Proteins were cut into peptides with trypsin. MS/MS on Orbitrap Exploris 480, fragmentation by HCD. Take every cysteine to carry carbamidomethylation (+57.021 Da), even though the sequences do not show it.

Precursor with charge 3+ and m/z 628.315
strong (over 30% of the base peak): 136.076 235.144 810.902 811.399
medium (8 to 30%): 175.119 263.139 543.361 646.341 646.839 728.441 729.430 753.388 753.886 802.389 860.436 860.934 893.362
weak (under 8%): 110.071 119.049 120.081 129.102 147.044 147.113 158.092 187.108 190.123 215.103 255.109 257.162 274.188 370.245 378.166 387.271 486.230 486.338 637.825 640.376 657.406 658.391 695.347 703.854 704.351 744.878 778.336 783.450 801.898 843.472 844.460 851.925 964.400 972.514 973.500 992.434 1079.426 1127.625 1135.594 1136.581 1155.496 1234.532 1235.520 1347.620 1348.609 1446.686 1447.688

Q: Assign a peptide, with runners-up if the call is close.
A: YVDVDRYEDANGVLVR 0.99

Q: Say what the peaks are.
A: 175.12 = y1, 274.19 = y2, 387.27 = y3, 486.34 = y4, 543.36 = y5, 657.41 = y6, 728.44 = y7, 843.47 = y8, 972.51 = y9, 646.34 = y11 2+, 703.85 = y12 2+, 753.39 = y13 2+, 810.90 = y14 2+, 860.44 = y15 2+, 263.14 = b2, 378.17 = b3, 1155.50 = b9, 158.09 = y1-NH3, 257.16 = y2-NH3, 370.25 = y3-NH3, 640.38 = y6-NH3, 637.83 = y11-NH3 2+, 695.35 = y12-NH3 2+, 744.88 = y13-NH3 2+, 801.90 = y14-H2O 2+, 802.39 = y14-NH3 2+, 851.93 = y15-NH3 2+, 235.14 = a2, 187.11 = VD-CO internal, 215.10 = VD internal, 486.23 = DVDR internal, 136.08 = imm(Y), 646.84 = y11 2+ iso1, 704.35 = y12 2+ iso1, 753.89 = y13 2+ iso1, 811.40 = y14 2+ iso1, 860.93 = y15 2+ iso1

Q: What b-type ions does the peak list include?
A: b2, b3 and b9.